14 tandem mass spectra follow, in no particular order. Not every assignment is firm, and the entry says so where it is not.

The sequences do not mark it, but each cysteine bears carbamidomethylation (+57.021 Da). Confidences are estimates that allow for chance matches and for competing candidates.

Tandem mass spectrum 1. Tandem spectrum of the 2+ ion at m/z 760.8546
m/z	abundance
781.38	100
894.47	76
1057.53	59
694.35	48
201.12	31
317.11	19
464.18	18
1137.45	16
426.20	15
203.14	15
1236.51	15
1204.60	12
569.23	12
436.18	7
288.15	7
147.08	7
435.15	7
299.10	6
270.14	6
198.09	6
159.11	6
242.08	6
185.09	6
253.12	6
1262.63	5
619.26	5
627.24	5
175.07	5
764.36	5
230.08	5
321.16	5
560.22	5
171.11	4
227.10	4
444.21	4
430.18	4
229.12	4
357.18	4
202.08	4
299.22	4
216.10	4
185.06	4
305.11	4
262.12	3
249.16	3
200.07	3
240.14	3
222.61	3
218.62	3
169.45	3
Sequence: DSGGFYISPRSTFS
Match probability: 90%
Peak assignments: 253.12 = y2; 694.35 = y6; 781.38 = y7; 894.47 = y8; 1057.53 = y9; 1204.60 = y10; 317.11 = b4; 464.18 = b5; 627.24 = b6; 764.36 = y7-NH3; 185.06 = b2-H2O; 242.08 = b3-H2O; 299.10 = b4-H2O; 175.07 = a2; 436.18 = a5; 185.09 = internal SP; 201.12 = internal IS; 202.08 = internal SGG; 262.12 = internal GGF

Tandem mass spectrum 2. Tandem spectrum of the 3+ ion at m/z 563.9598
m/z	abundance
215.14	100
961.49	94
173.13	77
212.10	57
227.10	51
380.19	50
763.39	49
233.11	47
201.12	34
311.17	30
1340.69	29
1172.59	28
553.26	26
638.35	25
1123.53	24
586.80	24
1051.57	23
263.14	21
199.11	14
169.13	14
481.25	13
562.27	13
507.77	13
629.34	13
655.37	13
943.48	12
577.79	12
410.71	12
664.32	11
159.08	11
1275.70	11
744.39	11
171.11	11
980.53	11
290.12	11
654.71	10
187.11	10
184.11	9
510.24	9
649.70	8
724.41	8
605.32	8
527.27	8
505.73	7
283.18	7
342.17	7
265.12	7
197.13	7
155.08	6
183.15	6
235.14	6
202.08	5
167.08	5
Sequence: TGMAFRVPTPNVSVVD
Match probability: 90%
Peak assignments: 233.11 = y2; 159.08 = b2; 290.12 = b3; 664.32 = b6; 763.39 = b7; 961.49 = b9; 481.25 = b9++; 1172.59 = b11; 586.80 = b11++; 943.48 = b9-H2O; 577.79 = b11-H2O++; 1340.69 = b13-H2O; 311.17 = internal PNV

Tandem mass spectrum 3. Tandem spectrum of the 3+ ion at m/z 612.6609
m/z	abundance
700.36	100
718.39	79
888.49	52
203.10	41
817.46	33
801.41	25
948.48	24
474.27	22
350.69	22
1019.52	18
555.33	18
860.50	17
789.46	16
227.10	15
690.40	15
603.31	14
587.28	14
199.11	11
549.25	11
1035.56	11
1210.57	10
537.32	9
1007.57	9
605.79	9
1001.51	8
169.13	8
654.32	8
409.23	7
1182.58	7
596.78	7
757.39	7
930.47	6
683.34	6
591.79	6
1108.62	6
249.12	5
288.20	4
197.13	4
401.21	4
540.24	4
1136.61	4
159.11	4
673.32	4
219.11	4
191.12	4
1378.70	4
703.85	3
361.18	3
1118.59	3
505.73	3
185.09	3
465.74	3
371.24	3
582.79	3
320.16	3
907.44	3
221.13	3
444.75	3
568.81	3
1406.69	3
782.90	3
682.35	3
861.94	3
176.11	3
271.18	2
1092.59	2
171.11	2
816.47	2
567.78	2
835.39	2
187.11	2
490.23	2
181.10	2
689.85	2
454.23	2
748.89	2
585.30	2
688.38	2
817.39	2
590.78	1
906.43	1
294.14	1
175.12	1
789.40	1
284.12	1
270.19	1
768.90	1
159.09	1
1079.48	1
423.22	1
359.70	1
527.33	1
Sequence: RITPSYVAFTPEGERL
Match probability: 99%
Peak assignments: 288.20 = y2; 474.27 = y4; 603.31 = y5; 700.36 = y6; 350.69 = y6++; 801.41 = y7; 401.21 = y7++; 948.48 = y8; 1019.52 = y9; 1118.59 = y10; 270.19 = b2; 371.24 = b3; 555.33 = b5; 718.39 = b6; 359.70 = b6++; 817.46 = b7; 409.23 = b7++; 888.49 = b8; 444.75 = b8++; 1035.56 = b9; 1136.61 = b10; 568.81 = b10++; 271.18 = y2-NH3; 585.30 = y5-H2O; 682.35 = y6-H2O; 683.34 = y6-NH3; 930.47 = y8-H2O; 465.74 = y8-H2O++; 1001.51 = y9-H2O; 537.32 = b5-H2O; 527.33 = a5; 690.40 = a6; 789.46 = a7; 860.50 = a8; 1007.57 = a9; 1108.62 = a10; 171.11 = internal VA; 181.10 = internal TP-H2O; 185.09 = internal PS; 191.12 = internal AF-CO; 199.11 = internal TP; 219.11 = internal AF; 221.13 = internal FT-CO; 227.10 = internal PE; 249.12 = internal FT; 284.12 = internal PEG; 320.16 = internal AFT

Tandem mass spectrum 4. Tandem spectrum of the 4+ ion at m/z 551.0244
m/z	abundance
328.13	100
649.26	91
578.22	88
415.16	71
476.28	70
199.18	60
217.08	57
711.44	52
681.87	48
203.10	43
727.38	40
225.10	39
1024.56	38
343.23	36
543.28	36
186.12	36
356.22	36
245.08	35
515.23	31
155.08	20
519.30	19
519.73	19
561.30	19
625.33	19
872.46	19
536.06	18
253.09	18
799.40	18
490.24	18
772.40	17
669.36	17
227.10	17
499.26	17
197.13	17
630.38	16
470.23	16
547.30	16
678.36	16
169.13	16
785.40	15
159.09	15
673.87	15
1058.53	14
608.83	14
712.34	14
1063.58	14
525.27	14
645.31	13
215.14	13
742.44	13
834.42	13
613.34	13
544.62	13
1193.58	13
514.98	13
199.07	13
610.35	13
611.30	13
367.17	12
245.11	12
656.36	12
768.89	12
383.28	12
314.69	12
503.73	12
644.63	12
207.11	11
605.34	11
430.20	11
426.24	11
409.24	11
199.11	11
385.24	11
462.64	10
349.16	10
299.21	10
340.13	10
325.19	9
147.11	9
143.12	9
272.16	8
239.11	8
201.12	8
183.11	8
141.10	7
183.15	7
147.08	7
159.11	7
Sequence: DEGKLLEAKGPVTDVAYSHDG
Match probability: 99%
Peak assignments: 328.13 = y3; 415.16 = y4; 578.22 = y5; 649.26 = y6; 245.08 = b2; 430.20 = b4; 543.28 = b5; 656.36 = b6; 785.40 = b7; 727.38 = b14++; 525.27 = b5-H2O; 561.30 = b11-NH3++; 217.08 = a2; 299.21 = internal GKL; 340.13 = internal SHD

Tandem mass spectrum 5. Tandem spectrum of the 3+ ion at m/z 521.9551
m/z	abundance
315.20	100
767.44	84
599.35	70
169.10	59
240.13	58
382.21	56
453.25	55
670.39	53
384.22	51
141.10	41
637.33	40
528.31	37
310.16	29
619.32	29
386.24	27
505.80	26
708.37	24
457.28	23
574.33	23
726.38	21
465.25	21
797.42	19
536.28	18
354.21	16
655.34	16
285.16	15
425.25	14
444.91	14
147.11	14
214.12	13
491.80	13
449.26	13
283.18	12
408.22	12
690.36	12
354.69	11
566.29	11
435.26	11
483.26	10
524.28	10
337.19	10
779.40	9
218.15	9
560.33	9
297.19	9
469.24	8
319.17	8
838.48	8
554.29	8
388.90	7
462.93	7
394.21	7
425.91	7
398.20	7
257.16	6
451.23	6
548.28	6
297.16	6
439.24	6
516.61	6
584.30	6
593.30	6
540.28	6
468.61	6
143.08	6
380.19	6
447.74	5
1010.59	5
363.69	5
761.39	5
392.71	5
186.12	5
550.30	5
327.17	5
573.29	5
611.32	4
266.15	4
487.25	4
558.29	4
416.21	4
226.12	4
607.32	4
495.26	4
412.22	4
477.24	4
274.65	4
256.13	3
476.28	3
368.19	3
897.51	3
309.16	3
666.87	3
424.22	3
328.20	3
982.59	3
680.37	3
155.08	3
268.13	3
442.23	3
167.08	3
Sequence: APAAAATTAAPAAAAAPAK
Match probability: 95%
Peak assignments: 147.11 = y1; 218.15 = y2; 315.20 = y3; 386.24 = y4; 457.28 = y5; 528.31 = y6; 599.35 = y7; 670.39 = y8; 767.44 = y9; 384.22 = y9++; 838.48 = y10; 169.10 = b2; 240.13 = b3; 382.21 = b5; 453.25 = b6; 554.29 = b7; 655.34 = b8; 726.38 = b9; 797.42 = b10; 297.19 = y3-H2O; 536.28 = b7-H2O; 637.33 = b8-H2O; 708.37 = b9-H2O; 779.40 = b10-H2O; 141.10 = a2; 354.21 = a5; 425.25 = a6; 143.08 = internal AA; 214.12 = internal AAA; 285.16 = internal AAAA; 483.26 = internal PAAAAT

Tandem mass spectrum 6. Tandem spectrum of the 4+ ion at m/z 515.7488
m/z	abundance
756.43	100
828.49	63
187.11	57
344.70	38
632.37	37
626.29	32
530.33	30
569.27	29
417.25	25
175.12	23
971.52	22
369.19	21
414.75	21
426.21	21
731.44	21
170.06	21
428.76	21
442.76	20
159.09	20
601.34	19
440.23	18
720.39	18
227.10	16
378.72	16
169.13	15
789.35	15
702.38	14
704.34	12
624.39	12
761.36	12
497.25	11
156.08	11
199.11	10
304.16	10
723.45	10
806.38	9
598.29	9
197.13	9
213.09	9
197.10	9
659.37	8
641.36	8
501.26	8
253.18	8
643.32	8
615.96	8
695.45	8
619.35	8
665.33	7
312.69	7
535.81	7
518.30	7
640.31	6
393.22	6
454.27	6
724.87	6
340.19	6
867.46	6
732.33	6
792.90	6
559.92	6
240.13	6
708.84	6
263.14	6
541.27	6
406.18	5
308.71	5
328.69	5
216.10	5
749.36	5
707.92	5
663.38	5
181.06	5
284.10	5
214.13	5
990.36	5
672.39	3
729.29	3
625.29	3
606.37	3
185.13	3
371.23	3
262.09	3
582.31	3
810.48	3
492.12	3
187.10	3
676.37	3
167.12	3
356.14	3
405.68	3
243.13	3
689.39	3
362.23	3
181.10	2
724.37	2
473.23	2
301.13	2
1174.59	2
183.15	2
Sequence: GRPDAEYWNSQPEILER
Match probability: 90%
Peak assignments: 175.12 = y1; 304.16 = y2; 417.25 = y3; 530.33 = y4; 659.37 = y5; 756.43 = y6; 378.72 = y6++; 971.52 = y8; 214.13 = b2; 426.21 = b4; 497.25 = b5; 626.29 = b6; 789.35 = b7; 641.36 = y5-H2O; 867.46 = y7-NH3; 197.10 = b2-NH3; 598.29 = a6; 761.36 = a7; 340.19 = internal PEI; 369.19 = internal RPD; 440.23 = internal RPDA; 582.31 = internal PEILE; 159.09 = imm. W

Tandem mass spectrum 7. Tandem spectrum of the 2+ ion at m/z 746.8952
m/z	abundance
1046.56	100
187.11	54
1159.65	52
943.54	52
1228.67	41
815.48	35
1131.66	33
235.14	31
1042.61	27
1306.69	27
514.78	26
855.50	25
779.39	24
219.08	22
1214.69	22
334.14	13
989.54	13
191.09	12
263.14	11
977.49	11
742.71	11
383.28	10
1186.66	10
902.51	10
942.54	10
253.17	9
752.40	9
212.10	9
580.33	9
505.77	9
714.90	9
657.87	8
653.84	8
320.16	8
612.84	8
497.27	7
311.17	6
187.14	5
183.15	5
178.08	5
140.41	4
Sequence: IRLPYTASSGLM[+15.9949]AP
Match probability: 99%
Peak assignments: 187.11 = y2; 334.14 = y3; 383.28 = b3; 815.48 = b7; 902.51 = b8; 989.54 = b9; 1046.56 = b10; 1159.65 = b11; 580.33 = b11++; 1306.69 = b12; 653.84 = b12++; 253.17 = b2-NH3; 514.78 = b10-H2O++; 1131.66 = a11; 714.90 = prec-CH4SO++; 191.09 = internal M[+15.9949]A-CO; 219.08 = internal M[+15.9949]A

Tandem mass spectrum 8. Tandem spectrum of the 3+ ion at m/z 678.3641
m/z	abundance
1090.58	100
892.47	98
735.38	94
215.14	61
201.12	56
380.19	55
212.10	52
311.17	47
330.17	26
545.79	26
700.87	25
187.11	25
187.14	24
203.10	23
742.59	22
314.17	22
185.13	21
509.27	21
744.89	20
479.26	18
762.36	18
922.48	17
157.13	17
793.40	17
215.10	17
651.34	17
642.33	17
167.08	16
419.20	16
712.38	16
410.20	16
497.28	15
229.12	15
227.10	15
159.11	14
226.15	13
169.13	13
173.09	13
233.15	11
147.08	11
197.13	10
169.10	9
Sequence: LTGM[+15.9949]AFRVPTPNVSVVDLT
Match probability: 90%
Peak assignments: 233.15 = y2; 215.14 = b2; 419.20 = b4; 793.40 = b7; 892.47 = b8; 1090.58 = b10; 545.79 = b10++; 651.34 = b12++; 700.87 = b13++; 330.17 = y3-H2O; 197.13 = b2-H2O; 642.33 = b12-H2O++; 735.38 = b14-H2O++; 187.14 = a2; 159.11 = internal VS-CO; 169.10 = internal VS-H2O; 187.11 = internal VS; 201.12 = internal DL-CO; 212.10 = internal PN; 215.10 = internal VD; 229.12 = internal DL; 311.17 = internal PNV; 314.17 = internal VVD; 410.20 = internal PTPN; 497.28 = internal PNVSV; 509.27 = internal PTPNV

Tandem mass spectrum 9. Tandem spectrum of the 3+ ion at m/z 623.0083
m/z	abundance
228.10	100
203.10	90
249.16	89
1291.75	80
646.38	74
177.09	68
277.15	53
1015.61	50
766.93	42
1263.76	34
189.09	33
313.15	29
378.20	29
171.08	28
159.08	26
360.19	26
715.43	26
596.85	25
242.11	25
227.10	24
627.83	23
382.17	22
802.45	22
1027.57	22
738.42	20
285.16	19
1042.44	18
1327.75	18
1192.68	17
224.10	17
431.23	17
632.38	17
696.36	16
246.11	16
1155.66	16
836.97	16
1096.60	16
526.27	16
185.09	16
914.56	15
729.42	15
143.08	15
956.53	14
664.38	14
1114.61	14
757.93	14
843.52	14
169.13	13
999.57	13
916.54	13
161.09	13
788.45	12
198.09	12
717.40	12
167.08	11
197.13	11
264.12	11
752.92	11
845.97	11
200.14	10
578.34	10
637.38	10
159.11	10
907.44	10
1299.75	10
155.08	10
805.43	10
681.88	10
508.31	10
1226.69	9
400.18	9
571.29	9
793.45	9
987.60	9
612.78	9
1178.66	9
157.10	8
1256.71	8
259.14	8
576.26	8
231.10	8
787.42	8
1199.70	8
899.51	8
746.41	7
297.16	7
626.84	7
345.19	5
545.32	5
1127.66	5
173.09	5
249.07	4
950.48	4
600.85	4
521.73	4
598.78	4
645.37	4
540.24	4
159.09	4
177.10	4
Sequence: LYTAKGLFRAAVPSGASTG
Match probability: 90%
Peak assignments: 177.09 = y2; 264.12 = y3; 576.26 = y7; 277.15 = b2; 378.20 = b3; 1192.68 = b11; 596.85 = b11++; 1291.75 = b12; 646.38 = b12++; 738.42 = b14++; 766.93 = b15++; 802.45 = b16++; 845.97 = b17++; 159.08 = y2-H2O; 246.11 = y3-H2O; 787.42 = y17-NH3++; 360.19 = b3-H2O; 431.23 = b4-H2O; 637.38 = b12-H2O++; 757.93 = b15-H2O++; 793.45 = b16-H2O++; 836.97 = b17-H2O++; 249.16 = a2; 1263.76 = a12; 224.10 = internal PSG-H2O; 242.11 = internal PSG; 313.15 = internal PSGA; 400.18 = internal PSGAS

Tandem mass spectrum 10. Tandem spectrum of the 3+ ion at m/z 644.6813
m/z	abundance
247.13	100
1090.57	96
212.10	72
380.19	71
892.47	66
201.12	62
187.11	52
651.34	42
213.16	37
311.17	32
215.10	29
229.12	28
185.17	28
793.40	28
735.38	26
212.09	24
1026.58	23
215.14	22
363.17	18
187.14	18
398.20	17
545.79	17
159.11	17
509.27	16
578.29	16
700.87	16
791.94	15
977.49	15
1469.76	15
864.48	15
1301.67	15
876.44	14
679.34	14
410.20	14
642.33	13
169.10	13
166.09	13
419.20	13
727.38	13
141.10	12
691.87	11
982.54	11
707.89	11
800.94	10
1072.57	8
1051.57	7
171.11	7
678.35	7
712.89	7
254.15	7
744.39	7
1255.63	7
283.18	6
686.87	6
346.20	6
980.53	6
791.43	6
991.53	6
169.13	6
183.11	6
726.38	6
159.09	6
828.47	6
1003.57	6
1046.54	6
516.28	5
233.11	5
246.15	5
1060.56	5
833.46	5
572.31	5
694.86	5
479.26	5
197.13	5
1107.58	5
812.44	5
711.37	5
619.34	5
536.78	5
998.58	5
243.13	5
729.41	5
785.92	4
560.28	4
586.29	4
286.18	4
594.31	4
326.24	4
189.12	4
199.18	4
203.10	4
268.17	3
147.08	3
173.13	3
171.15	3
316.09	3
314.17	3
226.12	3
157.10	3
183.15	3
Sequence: LTGM[+15.9949]AFRVPTPNVSVVDL
Match probability: 99%
Peak assignments: 247.13 = y2; 346.20 = y3; 215.14 = b2; 419.20 = b4; 793.40 = b7; 892.47 = b8; 1090.57 = b10; 545.79 = b10++; 1301.67 = b12; 651.34 = b12++; 700.87 = b13++; 744.39 = b14++; 229.12 = y2-H2O; 197.13 = b2-H2O; 254.15 = b3-H2O; 729.41 = b7-CH4SO; 1026.58 = b10-CH4SO; 1072.57 = b10-H2O; 536.78 = b10-H2O++; 642.33 = b12-H2O++; 691.87 = b13-H2O++; 1469.76 = b14-H2O; 735.38 = b14-H2O++; 187.14 = a2; 864.48 = a8; 268.17 = internal VSV-H2O; 286.18 = internal VSV; 311.17 = internal PNV; 314.17 = internal VVD; 398.20 = internal PNVS; 410.20 = internal PTPN; 509.27 = internal PTPNV

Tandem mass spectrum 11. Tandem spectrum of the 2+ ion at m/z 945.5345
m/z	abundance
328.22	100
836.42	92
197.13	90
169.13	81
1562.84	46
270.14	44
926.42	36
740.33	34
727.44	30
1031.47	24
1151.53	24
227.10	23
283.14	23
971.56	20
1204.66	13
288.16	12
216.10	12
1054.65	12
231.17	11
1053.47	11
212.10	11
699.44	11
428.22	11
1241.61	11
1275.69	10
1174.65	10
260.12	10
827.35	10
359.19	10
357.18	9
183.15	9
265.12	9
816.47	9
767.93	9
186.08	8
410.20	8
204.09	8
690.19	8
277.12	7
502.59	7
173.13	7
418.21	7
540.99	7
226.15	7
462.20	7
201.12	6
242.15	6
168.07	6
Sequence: SSIASFKDPKISTSLPVL
Match probability: 90%
Peak assignments: 231.17 = y2; 328.22 = y3; 1054.65 = y10; 288.16 = b3; 359.19 = b4; 836.42 = b8; 1174.65 = b11; 1562.84 = b15; 270.14 = b3-H2O; 428.22 = b5-H2O

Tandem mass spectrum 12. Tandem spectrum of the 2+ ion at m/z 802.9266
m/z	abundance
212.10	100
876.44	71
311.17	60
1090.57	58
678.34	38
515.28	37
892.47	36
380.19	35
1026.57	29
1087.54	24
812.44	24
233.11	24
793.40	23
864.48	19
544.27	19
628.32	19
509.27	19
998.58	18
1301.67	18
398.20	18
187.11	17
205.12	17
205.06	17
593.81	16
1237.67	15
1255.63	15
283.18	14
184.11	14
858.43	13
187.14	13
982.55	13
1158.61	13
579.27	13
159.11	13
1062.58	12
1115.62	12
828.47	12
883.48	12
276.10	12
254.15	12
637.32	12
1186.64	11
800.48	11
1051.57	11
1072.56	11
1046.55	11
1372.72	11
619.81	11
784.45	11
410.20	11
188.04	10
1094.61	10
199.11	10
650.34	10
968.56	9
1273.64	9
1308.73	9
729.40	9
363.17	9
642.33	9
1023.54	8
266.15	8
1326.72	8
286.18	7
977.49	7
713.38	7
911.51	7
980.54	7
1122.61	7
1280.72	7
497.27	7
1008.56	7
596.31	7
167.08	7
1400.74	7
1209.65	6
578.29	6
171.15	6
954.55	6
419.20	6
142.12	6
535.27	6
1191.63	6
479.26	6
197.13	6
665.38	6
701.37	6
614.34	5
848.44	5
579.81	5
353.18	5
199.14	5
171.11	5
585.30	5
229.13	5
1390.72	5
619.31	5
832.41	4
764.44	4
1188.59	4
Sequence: LTGM[+15.9949]AFRVPTPNVSV
Match probability: 99%
Peak assignments: 205.12 = y2; 515.28 = y5; 713.38 = y7; 968.56 = y9; 1115.62 = y10; 1390.72 = y13; 419.20 = b4; 793.40 = b7; 892.47 = b8; 1090.57 = b10; 1301.67 = b12; 1400.74 = b13; 187.11 = y2-H2O; 286.18 = y3-H2O; 497.27 = y5-H2O; 1326.72 = y13-CH4SO; 1372.72 = y13-H2O; 197.13 = b2-H2O; 254.15 = b3-H2O; 729.40 = b7-CH4SO; 828.47 = b8-CH4SO; 1026.57 = b10-CH4SO; 1072.56 = b10-H2O; 1237.67 = b12-CH4SO; 642.33 = b12-H2O++; 187.14 = a2; 864.48 = a8; 1062.58 = a10; 276.10 = internal GM[+15.9949]A; 311.17 = internal PNV; 398.20 = internal PNVS; 410.20 = internal PTPN; 509.27 = internal PTPNV; 596.31 = internal PTPNVS

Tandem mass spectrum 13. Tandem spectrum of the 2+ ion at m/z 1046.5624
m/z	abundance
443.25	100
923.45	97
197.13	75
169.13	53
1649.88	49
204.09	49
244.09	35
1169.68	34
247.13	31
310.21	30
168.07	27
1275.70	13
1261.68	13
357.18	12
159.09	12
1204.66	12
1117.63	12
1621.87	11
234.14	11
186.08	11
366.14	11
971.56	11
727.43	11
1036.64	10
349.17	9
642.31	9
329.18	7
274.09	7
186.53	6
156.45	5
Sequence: SSSIASFKDPKISTSLPVLD
Match probability: 60%
Peak assignments: 247.13 = y2; 443.25 = y4; 1169.68 = y11; 923.45 = b9; 1261.68 = b12; 1649.88 = b16; 244.09 = b3-H2O; 357.18 = b4-H2O; 1621.87 = a16; 169.13 = internal PV-CO; 197.13 = internal PV; 310.21 = internal LPV

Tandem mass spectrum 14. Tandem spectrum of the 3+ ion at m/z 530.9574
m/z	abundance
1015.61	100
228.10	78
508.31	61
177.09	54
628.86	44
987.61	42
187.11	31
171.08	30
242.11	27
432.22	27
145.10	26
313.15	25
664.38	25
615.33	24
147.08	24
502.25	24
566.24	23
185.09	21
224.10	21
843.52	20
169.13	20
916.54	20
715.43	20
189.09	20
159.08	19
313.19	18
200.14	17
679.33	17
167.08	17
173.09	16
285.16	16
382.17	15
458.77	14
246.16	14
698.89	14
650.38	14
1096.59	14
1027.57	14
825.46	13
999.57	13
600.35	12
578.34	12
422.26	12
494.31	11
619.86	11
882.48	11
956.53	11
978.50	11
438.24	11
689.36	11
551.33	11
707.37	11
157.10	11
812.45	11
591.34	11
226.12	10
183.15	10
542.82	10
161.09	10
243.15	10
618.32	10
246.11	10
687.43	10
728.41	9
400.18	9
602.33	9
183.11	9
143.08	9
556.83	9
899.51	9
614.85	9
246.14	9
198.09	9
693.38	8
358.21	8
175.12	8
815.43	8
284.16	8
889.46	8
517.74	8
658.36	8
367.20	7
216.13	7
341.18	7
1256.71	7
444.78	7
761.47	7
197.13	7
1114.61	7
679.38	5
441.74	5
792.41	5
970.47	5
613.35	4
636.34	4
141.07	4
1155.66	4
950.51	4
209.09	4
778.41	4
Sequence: TAKGLFRAAVPSGASTG
Match probability: 99%
Peak assignments: 177.09 = y2; 173.09 = b2; 358.21 = b4; 916.54 = b9; 458.77 = b9++; 1015.61 = b10; 508.31 = b10++; 556.83 = b11++; 600.35 = b12++; 1256.71 = b13; 628.86 = b13++; 664.38 = b14++; 159.08 = y2-H2O; 246.11 = y3-H2O; 284.16 = b3-NH3; 341.18 = b4-NH3; 899.51 = b9-NH3; 591.34 = b12-H2O++; 619.86 = b13-H2O++; 698.89 = b15-H2O++; 145.10 = a2; 987.61 = a10; 224.10 = internal PSG-H2O; 242.11 = internal PSG; 313.15 = internal PSGA; 400.18 = internal PSGAS

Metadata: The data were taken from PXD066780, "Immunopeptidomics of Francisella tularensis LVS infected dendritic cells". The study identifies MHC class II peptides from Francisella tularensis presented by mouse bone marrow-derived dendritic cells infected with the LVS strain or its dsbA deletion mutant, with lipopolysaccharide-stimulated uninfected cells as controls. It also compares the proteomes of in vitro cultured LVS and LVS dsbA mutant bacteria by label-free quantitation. Enzyme: none (no digestion step). Instrument = Q Exactive.